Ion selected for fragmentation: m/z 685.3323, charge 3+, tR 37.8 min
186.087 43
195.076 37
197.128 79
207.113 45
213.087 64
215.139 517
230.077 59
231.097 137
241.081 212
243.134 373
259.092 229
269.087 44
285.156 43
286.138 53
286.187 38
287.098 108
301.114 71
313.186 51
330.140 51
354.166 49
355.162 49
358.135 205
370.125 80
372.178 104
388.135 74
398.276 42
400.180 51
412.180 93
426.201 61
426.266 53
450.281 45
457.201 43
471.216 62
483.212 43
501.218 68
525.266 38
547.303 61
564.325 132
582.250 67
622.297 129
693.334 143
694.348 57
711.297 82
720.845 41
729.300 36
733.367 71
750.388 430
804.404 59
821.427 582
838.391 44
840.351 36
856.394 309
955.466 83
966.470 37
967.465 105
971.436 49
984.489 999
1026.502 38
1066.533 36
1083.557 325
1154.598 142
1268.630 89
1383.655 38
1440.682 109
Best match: IEEELGDNAVYAGENFRK
Estimated probability: 0.99
PTMs: none
Intensity explained: 76%
Bonds covered: 13 of 17
Taxon: Madurella mycetomatis
Precursor neutral mass: 2052.975 Da
Identified fragments: y3 (450.281) | y4 (564.325) | y6 (750.388) | y7 (821.427) | y8 (984.489) | y9 (1083.557) | y10 (1154.598) | y11 (1268.630) | y12 (1383.655) | y13 (1440.682) | y13^2 (720.845) | b2 (243.134) | b3 (372.178) | b4 (501.218) | b9 (971.436) | y2-NH3 (286.187) | y4-NH3 (547.303) | y6-NH3 (733.367) | y7-NH3 (804.404) | y8-H2O (966.470) | y8-NH3 (967.465) | y9-NH3 (1066.533) | b3-H2O (354.166) | b4-H2O (483.212) | a2 (215.139) | internal-NA (186.087) | internal-DN (230.077) | internal-EE-CO (231.097) | internal-EE-H2O (241.081) | internal-EE (259.092) | internal-NAV (285.156) | internal-LGD (286.138) | internal-GDN (287.098) | internal-DNA (301.114) | internal-GDNA (358.135) | internal-EEE-H2O (370.125) | internal-EEE (388.135) | internal-LGDN (400.180)

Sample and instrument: Sample from Madurella mycetomatis. Sample conditions: strain: MM55; material: mycelia; treatment: iron limitation; time: 7 days; medium: iron-deplete yeast nitrogen base with glucose and glutamine, pH 6.5; extract: SDS lysate, FASP tryptic digest. The peptides come from proteins digested with trypsin. Precursors were fragmented using HCD; instrument: Q Exactive.